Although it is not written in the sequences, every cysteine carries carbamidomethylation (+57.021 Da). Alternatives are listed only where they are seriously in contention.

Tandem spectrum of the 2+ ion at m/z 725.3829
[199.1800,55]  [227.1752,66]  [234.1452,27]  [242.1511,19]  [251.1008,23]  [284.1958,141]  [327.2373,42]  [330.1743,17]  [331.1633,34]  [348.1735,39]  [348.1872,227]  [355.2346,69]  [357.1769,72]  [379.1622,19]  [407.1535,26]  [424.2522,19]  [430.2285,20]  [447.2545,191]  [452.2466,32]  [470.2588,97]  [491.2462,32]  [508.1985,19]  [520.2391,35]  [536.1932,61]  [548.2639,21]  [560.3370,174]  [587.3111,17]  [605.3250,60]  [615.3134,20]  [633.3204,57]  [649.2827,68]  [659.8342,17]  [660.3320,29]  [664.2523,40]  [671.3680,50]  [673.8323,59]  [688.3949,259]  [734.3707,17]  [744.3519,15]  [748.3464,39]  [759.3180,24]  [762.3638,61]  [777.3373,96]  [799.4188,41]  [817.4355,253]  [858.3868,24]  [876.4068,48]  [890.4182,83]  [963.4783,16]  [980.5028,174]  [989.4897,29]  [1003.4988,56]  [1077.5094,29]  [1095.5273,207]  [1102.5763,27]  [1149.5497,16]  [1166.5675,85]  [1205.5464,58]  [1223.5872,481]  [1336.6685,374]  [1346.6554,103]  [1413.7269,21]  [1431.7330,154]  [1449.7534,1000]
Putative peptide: LLGADYEQLVNSK (prob. 99%)
Formula: C64H104N16O22; Calculated monoisotopic mass: 1448.7511 Da; Error: +0.1 ppm; Matched intensity: 83%; Bond coverage: 11 of 12; Measured neutral mass: 1448.751 Da; Stretches of unproven order: S12-K13
Identified fragments:
199.18 a2
227.18 b2
234.15 y2
242.15 int. QL
284.20 b3
327.24 a4
330.17 y3-H2O
331.16 y3-NH3
348.19 y3
355.23 b4
357.18 int. LGAD
407.15 int. GADY
430.23 y4-NH3
447.25 y4
452.25 b5-H2O
470.26 b5
536.19 int. DYEQ
548.26 y9 2+
560.34 y5
605.33 a6
615.31 b6-H2O
633.32 b6
659.83 y12-H2O 2+
660.33 y12-NH3 2+
671.37 y6-NH3
688.39 y6
734.37 a7
744.35 b7-H2O
762.36 b7
799.42 y7-H2O
817.44 y7
890.42 b8
963.48 y8-NH3
980.50 y8
1003.50 b9
1077.51 y9-H2O
1095.53 y9
1102.58 b10
1149.55 y10-NH3
1166.57 y10
1223.59 y11
1336.67 y12
1449.75 p

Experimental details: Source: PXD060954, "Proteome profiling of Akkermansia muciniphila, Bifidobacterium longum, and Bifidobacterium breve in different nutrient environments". Source organism: Akkermansia muciniphila ATCC BAA-835. Sample details: strain: ATCC BAA-835; treatment: monoculture; medium: BHI base medium; material: cell pellet; time: 24 h. The digestion used trypsin. MS/MS acquired on timsTOF Pro.